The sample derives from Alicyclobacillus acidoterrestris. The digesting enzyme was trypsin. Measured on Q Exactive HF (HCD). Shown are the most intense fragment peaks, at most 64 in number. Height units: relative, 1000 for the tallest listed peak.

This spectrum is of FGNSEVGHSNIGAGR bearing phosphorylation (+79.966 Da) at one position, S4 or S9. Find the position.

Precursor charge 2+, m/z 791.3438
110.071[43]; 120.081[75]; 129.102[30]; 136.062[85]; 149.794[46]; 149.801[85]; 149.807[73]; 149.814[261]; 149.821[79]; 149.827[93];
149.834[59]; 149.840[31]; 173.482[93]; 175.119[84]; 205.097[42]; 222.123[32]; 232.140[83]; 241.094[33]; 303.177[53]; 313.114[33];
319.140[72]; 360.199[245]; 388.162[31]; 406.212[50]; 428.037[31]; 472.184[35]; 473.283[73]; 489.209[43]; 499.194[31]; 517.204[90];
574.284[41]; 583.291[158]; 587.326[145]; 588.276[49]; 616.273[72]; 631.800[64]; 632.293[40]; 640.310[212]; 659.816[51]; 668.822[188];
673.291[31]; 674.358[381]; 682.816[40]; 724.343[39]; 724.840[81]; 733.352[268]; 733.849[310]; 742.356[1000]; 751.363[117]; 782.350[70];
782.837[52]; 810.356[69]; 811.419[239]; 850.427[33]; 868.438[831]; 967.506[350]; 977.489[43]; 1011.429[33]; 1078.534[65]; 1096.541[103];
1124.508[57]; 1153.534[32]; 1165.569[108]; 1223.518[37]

The observation of y7 at 674.358, y9 at 868.438 and y10 at 967.506 is consistent with S4 and inconsistent with S9. The residue carrying it is S4: FGNS[Phospho]EVGHSNIGAGR.

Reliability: confident
Fragment ions:
| m/z | ion |
|---|---|
| 742.356 | p-H3PO4(2+) |
| 868.438 | y9 |
| 674.358 | y7 |
| 967.506 | y10 |
| 360.199 | y4 |
| 811.419 | y8 |
| 640.310 | y13-H3PO4(2+) |
| 668.822 | y14-H3PO4(2+) |
| 583.291 | y12-H3PO4(2+) |
| 587.326 | y6 |
| 1165.569 | y12-H3PO4 |
| 1096.541 | y11 |
| 517.204 | b5-H3PO4 |
| 175.119 | y1 |
| 232.140 | y2 |
| 120.081 | imm. F |
| 473.283 | y5 |
| 319.140 | b3 |
| 616.273 | b6-H3PO4 |
| 810.356 | b8-H3PO4 |
| 1078.534 | y11-H2O |
| 1124.508 | b11-H3PO4 |
| 303.177 | y3 |
| 782.837 | p-NH3(2+) |
| 406.212 | y8(2+) |
| 110.071 | imm. H |
| 205.097 | b2 |
| 1011.429 | b10-H3PO4 |
| 850.427 | y9-H2O |
| 388.162 | b4-H3PO4 |
| 673.291 | b7-H3PO4 |